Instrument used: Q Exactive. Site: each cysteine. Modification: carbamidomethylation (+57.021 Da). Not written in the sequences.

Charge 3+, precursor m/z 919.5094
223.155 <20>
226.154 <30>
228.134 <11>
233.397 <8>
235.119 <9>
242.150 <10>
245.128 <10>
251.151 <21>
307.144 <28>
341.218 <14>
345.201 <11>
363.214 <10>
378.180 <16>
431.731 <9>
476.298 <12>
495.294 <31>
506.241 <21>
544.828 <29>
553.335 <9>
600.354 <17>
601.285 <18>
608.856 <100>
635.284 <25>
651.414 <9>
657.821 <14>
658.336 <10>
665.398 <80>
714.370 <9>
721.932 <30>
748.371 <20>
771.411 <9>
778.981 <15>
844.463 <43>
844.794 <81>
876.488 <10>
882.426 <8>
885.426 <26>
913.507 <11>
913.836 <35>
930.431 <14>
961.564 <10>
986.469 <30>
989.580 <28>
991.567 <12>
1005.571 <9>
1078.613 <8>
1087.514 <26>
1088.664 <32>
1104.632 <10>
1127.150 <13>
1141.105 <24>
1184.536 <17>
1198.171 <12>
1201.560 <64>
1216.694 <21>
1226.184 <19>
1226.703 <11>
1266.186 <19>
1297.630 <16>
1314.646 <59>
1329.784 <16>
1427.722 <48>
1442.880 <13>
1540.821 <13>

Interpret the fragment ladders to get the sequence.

Precursor m/z 919.5094 at 3+ works out to 2755.506 Da neutral mass.

y series, reading in from the C-terminus, initial value water plus a proton (19.018):
y2 307.144: +288.126 = possibly C(+57.02) + K (order not shown)
y3 378.180: +71.036 = A
y4 506.241: +128.061 = Q
y5 635.284: +129.043 = E
y6 748.371: +113.087 = L/I
y7 885.426: +137.055 = H
y8 986.469: +101.043 = T
y9 1087.514: +101.045 = T
y10 1201.560: +114.046 = N
y11 1314.646: +113.086 = L/I
y12 1427.722: +113.076 = L/I
y13 1540.821: +113.099 = L/I
MH+ exceeds the last y ion by 1215.69, corresponding to unidentified residues

b ladder (N-terminus first), start = proton (1.007):
b2 226.154: +225.147 = possibly K + P (order not shown)
b3 363.214: +137.060 = H
b4 476.298: +113.084 = L/I
b ion 876.488: +400.190 = unidentified residues
b ion 989.580: +113.092 = L/I
b ion 1088.664: +99.084 = V
b ion 1442.880: +354.216 = unidentified residues

Across the two ladders, b 1088.664 to the complement of y 1540.821: 128.04 = Q

Putting the steps together: (225.147 Da)HL(400.190 Da)LVQLLLNTTHLEQA(288.126 Da). This is not a full sequence. Read L as L or I.

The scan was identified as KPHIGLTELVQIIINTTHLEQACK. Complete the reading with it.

The gap of 225.147 is KP, calculated 225.148.
The gap of 400.190 is GLTE, calculated 400.196.
The gap of 288.126 is C(cam)K, calculated 288.126.
Calculated mass 2755.505 Da; observed 2755.506 Da.

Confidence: 0.99
Annotated peaks: 307.144 y2 +CK, 378.180 y3 +A, 506.241 y4 +Q, 635.284 y5 +E, 748.371 y6 +L, 885.426 y7 +H, 986.469 y8 +T, 1087.514 y9 +T, 1201.560 y10 +N, 601.285 y10++, 1314.646 y11 +I, 657.821 y11++, 1427.722 y12 +I, 714.370 y12++, 1540.821 y13 +I, 1141.105 y20++, 1266.186 y22++ +HI, 844.463 y22+++, 226.154 b2 +KP, 363.214 b3 +H, 476.298 b4 +I, 876.488 b8, 989.580 b9 +L, 495.294 b9++, 1088.664 b10 +V, 544.828 b10++, 1216.694 b11 +Q, 608.856 b11++, 1329.784 b12 +I, 665.398 b12++, 1442.880 b13 +I, 721.932 b13++, 1184.536 y10-NH3, 1297.630 y11-NH3, 345.201 b3-H2O, 600.354 b11-NH3++, 913.507 precursor-H2O+++, 913.836 precursor-NH3+++, 223.155 internal HI-CO, 228.134 internal VQ, 235.119 internal PH, 242.150 internal QI, 251.151 internal HI, 341.218 internal LVQ, 844.794 y22+++ isotope